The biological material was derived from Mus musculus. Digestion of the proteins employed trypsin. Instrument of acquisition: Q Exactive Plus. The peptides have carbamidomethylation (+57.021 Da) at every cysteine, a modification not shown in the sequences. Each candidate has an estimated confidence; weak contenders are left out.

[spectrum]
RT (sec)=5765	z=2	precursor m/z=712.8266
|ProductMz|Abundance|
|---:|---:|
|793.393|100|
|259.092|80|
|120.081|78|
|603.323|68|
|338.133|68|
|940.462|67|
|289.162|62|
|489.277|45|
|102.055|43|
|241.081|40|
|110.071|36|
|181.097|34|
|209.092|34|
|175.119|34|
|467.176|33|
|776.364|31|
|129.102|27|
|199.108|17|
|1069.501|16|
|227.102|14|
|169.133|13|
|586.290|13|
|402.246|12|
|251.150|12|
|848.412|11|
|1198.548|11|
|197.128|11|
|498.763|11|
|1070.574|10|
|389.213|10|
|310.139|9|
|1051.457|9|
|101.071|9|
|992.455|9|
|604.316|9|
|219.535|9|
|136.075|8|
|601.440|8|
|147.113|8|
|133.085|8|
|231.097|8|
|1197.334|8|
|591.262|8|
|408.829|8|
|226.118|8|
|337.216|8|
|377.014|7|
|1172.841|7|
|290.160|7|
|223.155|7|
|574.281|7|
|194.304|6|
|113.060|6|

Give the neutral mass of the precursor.
The m/z less the proton mass (1.00728), all multiplied by 2, is 1423.639 Da.

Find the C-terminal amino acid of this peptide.
The residue is arginine (R).

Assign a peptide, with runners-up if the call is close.
EPEEFW[+3.9949]NSLGGR
Match probability: 90%
Next best: none close

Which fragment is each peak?
793.393 (y7), 259.092 (int. EE), 120.081 (imm F), 603.323 (y6), 338.133 (b3-H2O), 940.462 (y8), 289.162 (y3), 489.277 (y5), 102.055 (a1), 241.081 (int. EE-H2O), 209.092 (b2-H2O), 175.119 (y1), 467.176 (b4-H2O), 776.364 (y7-NH3), 199.108 (a2), 1069.501 (y9), 227.102 (b2), 586.290 (y6-NH3), 402.246 (y4), 1198.548 (y10), 231.097 (int. EE-CO), 591.262 (y10-NH3++)

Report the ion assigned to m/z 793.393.
What appears at m/z 793.393 is y7, namely the last 7 residues (WNSLGGR), charge 1+.

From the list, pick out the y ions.
y1, y3, y4, y5, y6, y7, y8, y9 and y10.

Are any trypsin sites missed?
No site was missed.